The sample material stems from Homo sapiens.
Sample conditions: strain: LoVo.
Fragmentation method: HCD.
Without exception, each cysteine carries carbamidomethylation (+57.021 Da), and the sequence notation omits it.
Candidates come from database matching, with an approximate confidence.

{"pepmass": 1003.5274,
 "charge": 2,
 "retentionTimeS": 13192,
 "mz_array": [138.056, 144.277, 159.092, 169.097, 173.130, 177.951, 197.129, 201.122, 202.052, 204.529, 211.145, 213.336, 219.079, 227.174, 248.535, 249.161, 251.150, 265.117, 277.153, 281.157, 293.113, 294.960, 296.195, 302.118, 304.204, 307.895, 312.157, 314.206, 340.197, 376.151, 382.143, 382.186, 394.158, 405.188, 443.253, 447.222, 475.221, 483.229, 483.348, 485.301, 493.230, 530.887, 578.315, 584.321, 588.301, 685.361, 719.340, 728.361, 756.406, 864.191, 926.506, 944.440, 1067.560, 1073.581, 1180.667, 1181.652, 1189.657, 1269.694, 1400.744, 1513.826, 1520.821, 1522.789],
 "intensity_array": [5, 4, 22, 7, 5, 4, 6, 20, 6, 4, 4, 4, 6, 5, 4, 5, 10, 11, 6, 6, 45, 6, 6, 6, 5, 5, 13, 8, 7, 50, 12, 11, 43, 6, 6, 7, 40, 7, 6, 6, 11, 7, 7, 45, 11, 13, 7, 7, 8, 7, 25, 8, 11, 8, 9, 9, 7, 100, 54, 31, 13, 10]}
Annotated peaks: y12 1269.694, y13 1400.744, b3-H2O 376.151, y5 584.321, b2 293.113, b3 394.158, b4-H2O 475.221, y14 1513.826, y9 926.506, int TV 201.122, y6 685.361, b4 493.230, int PFH 382.186, a2 265.117, b5-H2O 588.301, int HI 251.150, y10 1073.581, int TVI 314.206, y7 756.406, y3 340.197, b6-H2O 719.340, int ETVI 443.253, int PV 197.129, int TVI-H2O 296.195, int TV-CO 173.130
Possible peptides:
1. YETVIMPVFGIATPFHIA: 99%
Calculated monoisotopic mass: 2005.0383 Da
Error: +1.0 ppm
Matched intensity: 69%
Protein: FACT complex subunit SPT16 (SUPT16H, Q9Y5B9)
Position in protein: 535-552
Protein's organism: Homo sapiens
Observed mass: 2005.040 Da